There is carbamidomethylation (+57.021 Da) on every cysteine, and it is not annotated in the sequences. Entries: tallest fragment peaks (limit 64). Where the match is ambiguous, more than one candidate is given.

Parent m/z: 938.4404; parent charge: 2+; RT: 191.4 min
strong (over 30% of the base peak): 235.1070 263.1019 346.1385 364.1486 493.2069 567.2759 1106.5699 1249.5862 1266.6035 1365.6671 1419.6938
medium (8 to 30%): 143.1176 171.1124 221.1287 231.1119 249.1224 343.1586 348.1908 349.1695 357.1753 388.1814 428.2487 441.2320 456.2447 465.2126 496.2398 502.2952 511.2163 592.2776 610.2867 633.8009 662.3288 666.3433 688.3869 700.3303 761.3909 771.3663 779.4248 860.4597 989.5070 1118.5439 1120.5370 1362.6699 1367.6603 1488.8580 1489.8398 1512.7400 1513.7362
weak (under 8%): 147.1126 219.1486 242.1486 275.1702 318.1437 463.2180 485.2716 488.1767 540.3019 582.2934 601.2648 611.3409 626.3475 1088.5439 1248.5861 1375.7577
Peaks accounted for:
147.1126 y1
349.1695 y3
496.2398 y4
567.2759 y5
666.3433 y6
779.4248 y7
1106.5699 y10
1266.6035 y11
633.8009 y11++
1365.6671 y12
1512.7400 y13
263.1019 b2
364.1486 b3
511.2163 b4
610.2867 b5
1248.5861 y11-H2O
1249.5862 y11-NH3
346.1385 b3-H2O
493.2069 b4-H2O
592.2776 b5-H2O
235.1070 a2
582.2934 a5
143.1176 VA-CO internal
171.1124 VA internal
221.1287 FT-CO internal
231.1119 FT-H2O internal
249.1224 FT internal
348.1908 TFV internal
441.2320 PTEI internal
488.1767 CPTE internal
540.3019 PTEIV internal
611.3409 PTEIVA internal
1513.7362 y13 iso1
Proposed peptides:
- DFTFVCPTEIVAFSDK (confidence 0.90)
PTMs: only the fixed ones
Molecular formula: C86H126N18O27S
Mass error: -5.2 ppm
Explained intensity: 69%
Bond coverage: 11 of 15
Source protein: Thioredoxin-dependent peroxide reductase, mitochondrial (PRDX3, P30048)
Location: 103-118
Measured neutral mass: 1874.866 Da

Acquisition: Organism: Homo sapiens. Sample conditions: strain: K562; treatment: none (nuclear proteome); extract: nuclear extract, FASP digest; method: label-free, SAX fractionation; fraction: SAX pH 3. Fragmentation by HCD.